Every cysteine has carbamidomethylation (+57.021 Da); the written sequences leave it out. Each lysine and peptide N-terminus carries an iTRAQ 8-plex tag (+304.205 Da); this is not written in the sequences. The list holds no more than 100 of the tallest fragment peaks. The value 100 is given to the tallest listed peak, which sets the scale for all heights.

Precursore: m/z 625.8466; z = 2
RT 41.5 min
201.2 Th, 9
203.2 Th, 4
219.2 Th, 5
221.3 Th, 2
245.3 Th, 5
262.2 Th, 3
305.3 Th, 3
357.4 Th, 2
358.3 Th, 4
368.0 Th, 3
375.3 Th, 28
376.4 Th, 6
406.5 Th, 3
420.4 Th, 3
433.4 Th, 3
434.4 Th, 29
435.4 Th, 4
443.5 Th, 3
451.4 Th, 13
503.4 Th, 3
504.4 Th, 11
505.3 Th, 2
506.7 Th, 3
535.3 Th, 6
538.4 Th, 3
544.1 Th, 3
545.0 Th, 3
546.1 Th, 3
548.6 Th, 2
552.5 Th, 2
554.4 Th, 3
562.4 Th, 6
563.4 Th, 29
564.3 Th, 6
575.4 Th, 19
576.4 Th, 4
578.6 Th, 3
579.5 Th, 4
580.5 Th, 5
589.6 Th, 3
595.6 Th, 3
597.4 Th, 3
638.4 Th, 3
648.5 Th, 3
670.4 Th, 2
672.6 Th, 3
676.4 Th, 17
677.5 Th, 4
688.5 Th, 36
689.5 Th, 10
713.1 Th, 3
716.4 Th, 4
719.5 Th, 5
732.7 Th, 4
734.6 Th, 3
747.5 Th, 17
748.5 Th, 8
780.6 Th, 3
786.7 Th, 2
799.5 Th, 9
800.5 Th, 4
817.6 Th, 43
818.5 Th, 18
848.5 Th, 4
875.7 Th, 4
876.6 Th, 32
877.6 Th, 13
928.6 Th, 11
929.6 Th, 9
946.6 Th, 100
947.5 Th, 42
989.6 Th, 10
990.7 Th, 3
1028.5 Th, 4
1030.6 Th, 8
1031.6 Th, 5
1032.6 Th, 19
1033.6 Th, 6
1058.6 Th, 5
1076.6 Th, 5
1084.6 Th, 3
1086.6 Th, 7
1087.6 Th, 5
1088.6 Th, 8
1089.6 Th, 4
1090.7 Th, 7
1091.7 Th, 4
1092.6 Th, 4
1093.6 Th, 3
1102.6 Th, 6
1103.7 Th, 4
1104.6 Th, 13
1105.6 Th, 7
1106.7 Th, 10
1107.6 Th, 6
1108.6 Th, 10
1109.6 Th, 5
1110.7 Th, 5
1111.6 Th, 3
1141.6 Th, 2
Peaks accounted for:
- 262.2: y2
- 375.3: y3
- 504.4: y4
- 575.4: y5
- 688.5: y6
- 817.6: y7
- 434.4: b1
- 563.4: b2
- 676.4: b3
- 747.5: b4
- 876.6: b5
- 989.6: b6
- 1076.6: b7
- 358.3: y3-17
- 799.5: y7-18
- 1058.6: b7-18
- 535.3: a2
- 648.5: a3
- 719.5: a4
- 376.4: y3 M+1
- 435.4: b1 M+1
- 505.3: y4 M+1
- 564.3: b2 M+1
- 576.4: y5 M+1
- 677.5: b3 M+1
- 689.5: y6 M+1
- 748.5: b4 M+1
- 818.5: y7 M+1
- 877.6: b5 M+1
- 990.7: b6 M+1
Best hit: EELAELSR [0.99]
Modified residues: only the fixed ones; Elemental formula: C46[13C]7H91N14[15N]O19; Monoisotopic mass: 1249.6821 Da; Explained intensity: 45%; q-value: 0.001; Precursor neutral mass: 1249.679 Da; Order taken from the database: none

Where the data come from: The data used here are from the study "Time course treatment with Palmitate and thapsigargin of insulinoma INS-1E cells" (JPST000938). Derived from Rattus rattus. Sample conditions: material: INS-1E insulinoma cells; strain: INS-1E. The proteins were cleaved with trypsin. Measured on LTQ Orbitrap Velos (CID). Fragment m/z values are accurate only to about 0.5.